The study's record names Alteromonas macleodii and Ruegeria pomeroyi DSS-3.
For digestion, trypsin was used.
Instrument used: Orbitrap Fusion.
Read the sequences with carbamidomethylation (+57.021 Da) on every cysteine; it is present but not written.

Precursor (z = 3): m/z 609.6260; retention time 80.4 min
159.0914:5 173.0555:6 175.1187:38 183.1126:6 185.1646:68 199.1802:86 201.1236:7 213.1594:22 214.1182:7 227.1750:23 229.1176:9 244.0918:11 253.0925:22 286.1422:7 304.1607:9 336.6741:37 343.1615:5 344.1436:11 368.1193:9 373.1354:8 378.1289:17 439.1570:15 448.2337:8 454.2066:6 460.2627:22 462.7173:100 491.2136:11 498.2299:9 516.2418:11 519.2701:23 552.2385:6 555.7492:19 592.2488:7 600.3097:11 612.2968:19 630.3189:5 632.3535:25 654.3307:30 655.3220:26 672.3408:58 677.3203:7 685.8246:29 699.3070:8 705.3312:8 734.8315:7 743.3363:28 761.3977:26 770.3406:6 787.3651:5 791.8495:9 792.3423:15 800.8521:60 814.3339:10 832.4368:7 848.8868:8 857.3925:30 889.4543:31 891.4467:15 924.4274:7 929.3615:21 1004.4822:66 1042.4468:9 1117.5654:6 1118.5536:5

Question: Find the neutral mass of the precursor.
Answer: First m/z − 1.00728, then × 3: 1825.856 Da.

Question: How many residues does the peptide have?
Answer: Number of residues: 15.

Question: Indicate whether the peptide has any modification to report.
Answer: No, none to report.

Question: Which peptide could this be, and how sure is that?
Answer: ILDDFIADHDPDRER
Confidence: very high

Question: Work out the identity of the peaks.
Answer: 175.1187 is y1, 304.1607 is y2, 460.2627 is y3, 672.3408 is y5, 336.6741 is y5^2, 787.3651 is y6, 924.4274 is y7, 462.7173 is y7^2, 555.7492 is y9^2, 612.2968 is y10^2, 685.8246 is y11^2, 743.3363 is y12^2, 800.8521 is y13^2, 857.3925 is y14^2, 227.1750 is b2, 654.3307 is y5-H2O, 770.3406 is y6-NH3, 454.2066 is y7-NH3^2, 734.8315 is y12-NH3^2, 791.8495 is y13-H2O^2, 792.3423 is y13-NH3^2, 848.8868 is y14-NH3^2, 199.1802 is a2, 201.1236 is int. LD-CO, 229.1176 is int. LD, 253.0925 is int. DH, 344.1436 is int. LDD, 368.1193 is int. DHD, 378.1289 is int. DDF, 439.1570 is int. ADHD, 491.2136 is int. LDDF, 498.2299 is int. PDRE
Probable co-eluting peptide: VLDGAEIACIR/2 at m/z 608.82, with 213.1594 is b2, 448.2337 is y3, 519.2701 is y4, 632.3535 is y5, 761.3977 is y6, 832.4368 is y7, 889.4543 is y8, 1004.4822 is y9, 1117.5654 is y10